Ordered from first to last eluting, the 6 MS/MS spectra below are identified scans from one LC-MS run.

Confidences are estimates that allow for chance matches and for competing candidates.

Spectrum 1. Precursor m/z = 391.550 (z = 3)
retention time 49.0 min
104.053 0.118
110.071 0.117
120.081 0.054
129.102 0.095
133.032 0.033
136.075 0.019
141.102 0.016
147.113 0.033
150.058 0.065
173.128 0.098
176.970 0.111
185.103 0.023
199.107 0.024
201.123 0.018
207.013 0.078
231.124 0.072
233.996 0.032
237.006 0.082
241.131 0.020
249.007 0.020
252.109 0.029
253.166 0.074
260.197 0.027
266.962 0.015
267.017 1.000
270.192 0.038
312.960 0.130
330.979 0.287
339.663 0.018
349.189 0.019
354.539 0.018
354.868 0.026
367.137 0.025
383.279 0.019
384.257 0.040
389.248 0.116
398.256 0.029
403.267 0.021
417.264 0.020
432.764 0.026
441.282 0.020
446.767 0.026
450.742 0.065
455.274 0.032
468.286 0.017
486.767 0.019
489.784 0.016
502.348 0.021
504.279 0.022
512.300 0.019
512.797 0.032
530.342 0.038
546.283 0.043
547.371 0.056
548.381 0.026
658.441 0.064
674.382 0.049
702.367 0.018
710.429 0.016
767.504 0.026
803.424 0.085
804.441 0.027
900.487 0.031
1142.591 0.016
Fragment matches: 104.053 [imm. M], 110.071 [imm. H], 120.081 [imm. F], 150.058 [y1], 253.166 [b2-NH3], 270.192 [b2], 383.279 [b3], 389.248 [b6-H2O 2+], 398.256 [b6 2+], 417.264 [int. RIF], 446.767 [b7-NH3 2+], 455.274 [b7 2+], 502.348 [a4], 512.300 [b8 2+], 530.342 [b4], 658.441 [b5]
Sequence: IRIFKHNNM
Match probability: 99%

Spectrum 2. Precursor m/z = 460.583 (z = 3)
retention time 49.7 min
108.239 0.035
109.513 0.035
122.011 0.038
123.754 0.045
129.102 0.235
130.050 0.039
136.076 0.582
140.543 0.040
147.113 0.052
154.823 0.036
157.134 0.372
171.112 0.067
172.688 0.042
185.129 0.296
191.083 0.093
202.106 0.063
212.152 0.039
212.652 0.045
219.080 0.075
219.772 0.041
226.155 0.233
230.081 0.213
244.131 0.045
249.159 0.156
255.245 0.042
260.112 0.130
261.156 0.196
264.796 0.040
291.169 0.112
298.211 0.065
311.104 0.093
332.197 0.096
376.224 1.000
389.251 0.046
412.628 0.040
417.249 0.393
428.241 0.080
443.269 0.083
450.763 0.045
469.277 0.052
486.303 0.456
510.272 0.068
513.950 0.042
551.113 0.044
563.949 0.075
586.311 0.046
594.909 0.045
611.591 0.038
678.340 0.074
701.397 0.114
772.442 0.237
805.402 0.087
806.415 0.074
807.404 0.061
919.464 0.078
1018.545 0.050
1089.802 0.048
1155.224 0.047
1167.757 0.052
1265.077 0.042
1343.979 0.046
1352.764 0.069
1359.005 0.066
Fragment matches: 129.102 [y1-H2O], 136.076 [imm. Y], 147.113 [y1], 157.134 [a2], 185.129 [b2], 244.131 [y2-NH3], 261.156 [y2], 298.211 [b3], 389.251 [y3], 443.269 [b4-H2O], 469.277 [y4-NH3], 486.303 [y4], 701.397 [y6], 919.464 [y8]
Sequence: IALYM(+15.99)ASQPKNK
Match probability: 99%

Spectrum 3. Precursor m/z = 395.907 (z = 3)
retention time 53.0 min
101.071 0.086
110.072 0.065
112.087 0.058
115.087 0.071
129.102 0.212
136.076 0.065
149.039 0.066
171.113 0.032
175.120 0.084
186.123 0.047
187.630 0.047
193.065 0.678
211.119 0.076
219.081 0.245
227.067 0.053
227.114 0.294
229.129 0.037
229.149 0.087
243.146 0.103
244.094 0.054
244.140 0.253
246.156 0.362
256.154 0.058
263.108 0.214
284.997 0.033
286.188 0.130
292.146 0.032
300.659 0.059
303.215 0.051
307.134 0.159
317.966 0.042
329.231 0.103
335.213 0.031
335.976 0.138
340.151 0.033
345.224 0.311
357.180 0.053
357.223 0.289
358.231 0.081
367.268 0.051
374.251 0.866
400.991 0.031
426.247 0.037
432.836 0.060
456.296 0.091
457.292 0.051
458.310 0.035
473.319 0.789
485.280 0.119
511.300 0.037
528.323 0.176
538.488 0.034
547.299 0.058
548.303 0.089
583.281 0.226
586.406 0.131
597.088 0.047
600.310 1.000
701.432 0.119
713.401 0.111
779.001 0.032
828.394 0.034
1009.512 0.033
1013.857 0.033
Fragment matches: 101.071 [imm. Q], 112.087 [imm. R-NH3], 129.102 [y1-H2O], 171.113 [int. VA], 187.630 [y3 2+], 227.114 [b2-NH3], 243.146 [b4 2+], 244.094 [int. QD], 244.140 [b2], 286.188 [y2-NH3], 292.146 [b5-NH3 2+], 300.659 [b5 2+], 303.215 [y2], 329.231 [a3], 357.180 [int. IQD], 357.223 [b3], 374.251 [y3], 456.296 [y4-NH3], 457.292 [a4], 473.319 [y4], 485.280 [b4], 511.300 [b9-H2O 2+], 583.281 [b5-NH3], 586.406 [y5], 600.310 [b5], 701.432 [y6], 713.401 [b6]
Sequence: SRIQDLVARK
Match probability: 99%

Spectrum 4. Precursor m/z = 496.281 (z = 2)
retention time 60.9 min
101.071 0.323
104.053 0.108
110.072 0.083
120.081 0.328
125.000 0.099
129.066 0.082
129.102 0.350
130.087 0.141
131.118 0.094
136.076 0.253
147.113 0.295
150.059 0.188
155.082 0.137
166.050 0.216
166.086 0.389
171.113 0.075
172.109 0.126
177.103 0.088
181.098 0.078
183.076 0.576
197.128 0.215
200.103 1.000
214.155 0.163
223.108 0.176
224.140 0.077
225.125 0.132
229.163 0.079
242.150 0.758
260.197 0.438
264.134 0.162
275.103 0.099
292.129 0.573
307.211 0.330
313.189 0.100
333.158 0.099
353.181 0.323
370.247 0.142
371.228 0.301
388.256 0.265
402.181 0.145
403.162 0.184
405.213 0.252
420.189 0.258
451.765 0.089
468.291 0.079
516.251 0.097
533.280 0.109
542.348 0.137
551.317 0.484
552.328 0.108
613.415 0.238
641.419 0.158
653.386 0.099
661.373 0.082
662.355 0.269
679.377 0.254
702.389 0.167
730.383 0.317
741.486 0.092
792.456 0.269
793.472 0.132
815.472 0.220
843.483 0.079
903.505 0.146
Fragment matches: 101.071 [a1], 129.102 [y1-H2O], 130.087 [y1-NH3], 136.076 [imm. Y], 147.113 [y1], 172.109 [a2], 183.076 [b2-NH3], 200.103 [b2], 260.197 [y2], 292.129 [int. GAY], 313.189 [b3], 405.213 [int. GAYL], 420.189 [int. QGAY], 551.317 [y5], 662.355 [y6-NH3], 679.377 [y6], 792.456 [y7]
Sequence: QALQGAYLK
Match probability: 99%

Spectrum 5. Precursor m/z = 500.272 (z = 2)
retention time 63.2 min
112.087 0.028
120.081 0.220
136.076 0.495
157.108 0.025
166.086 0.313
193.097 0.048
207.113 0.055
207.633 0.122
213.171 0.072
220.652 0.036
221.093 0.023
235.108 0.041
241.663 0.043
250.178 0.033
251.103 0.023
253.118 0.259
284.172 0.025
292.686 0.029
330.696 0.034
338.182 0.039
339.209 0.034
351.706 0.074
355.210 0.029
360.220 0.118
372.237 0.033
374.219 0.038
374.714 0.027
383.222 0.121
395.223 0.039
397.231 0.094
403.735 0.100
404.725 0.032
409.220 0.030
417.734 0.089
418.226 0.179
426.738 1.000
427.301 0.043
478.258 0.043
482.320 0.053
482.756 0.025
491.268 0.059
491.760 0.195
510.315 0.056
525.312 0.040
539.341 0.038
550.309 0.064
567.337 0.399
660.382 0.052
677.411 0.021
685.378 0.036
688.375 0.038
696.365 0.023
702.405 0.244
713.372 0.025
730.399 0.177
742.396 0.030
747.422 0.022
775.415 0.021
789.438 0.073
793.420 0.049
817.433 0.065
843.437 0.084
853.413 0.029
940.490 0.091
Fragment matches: 112.087 [imm. R-NH3], 120.081 [imm. F], 136.076 [imm. Y], 166.086 [y1], 193.097 [int. GY-CO], 221.093 [int. GY], 235.108 [y2-H2O], 251.103 [int. YS], 253.118 [y2], 284.172 [b5-NH3 2+], 292.686 [b5 2+], 374.219 [b6 2+], 397.231 [b3-NH3], 409.220 [b7-NH3 2+], 417.734 [b7 2+], 491.268 [p-H2O 2+], 491.760 [p-NH3 2+], 510.315 [b4-NH3], 567.337 [b5-NH3], 730.399 [b6-NH3], 742.396 [y6], 747.422 [b6], 817.433 [b7-NH3], 843.437 [y7]
Sequence: RTRIGYSF
Match probability: 99%

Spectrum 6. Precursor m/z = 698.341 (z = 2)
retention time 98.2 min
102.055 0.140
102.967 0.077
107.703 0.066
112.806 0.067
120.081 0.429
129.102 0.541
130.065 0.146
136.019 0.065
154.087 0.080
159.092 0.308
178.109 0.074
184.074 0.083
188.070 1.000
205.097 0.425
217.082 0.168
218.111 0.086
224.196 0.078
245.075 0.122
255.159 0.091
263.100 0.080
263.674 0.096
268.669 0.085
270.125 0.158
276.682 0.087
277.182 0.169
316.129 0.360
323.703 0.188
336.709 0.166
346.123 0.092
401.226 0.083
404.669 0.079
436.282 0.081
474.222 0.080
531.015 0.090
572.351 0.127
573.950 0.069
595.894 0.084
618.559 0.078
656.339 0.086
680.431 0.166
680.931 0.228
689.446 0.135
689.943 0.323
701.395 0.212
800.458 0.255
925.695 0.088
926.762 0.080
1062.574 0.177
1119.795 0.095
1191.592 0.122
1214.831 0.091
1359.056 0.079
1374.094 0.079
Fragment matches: 102.055 [imm. E], 120.081 [imm. F], 159.092 [imm. W], 205.097 [y1], 316.129 [y2-H2O], 474.222 [int. KSEE], 572.351 [b5], 701.395 [b6], 800.458 [b7], 1062.574 [b9], 1191.592 [b10]
Sequence: KVKSEEVFDEW
Match probability: 90%

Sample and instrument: The sample is from Homo sapiens. Sample conditions: material: peripheral blood mononuclear cells; clinical group: acute myeloid leukemia; extract: HLA-bound peptides (immunoprecipitation). Measurement was carried out with no protease digestion. The method of fragmentation was HCD.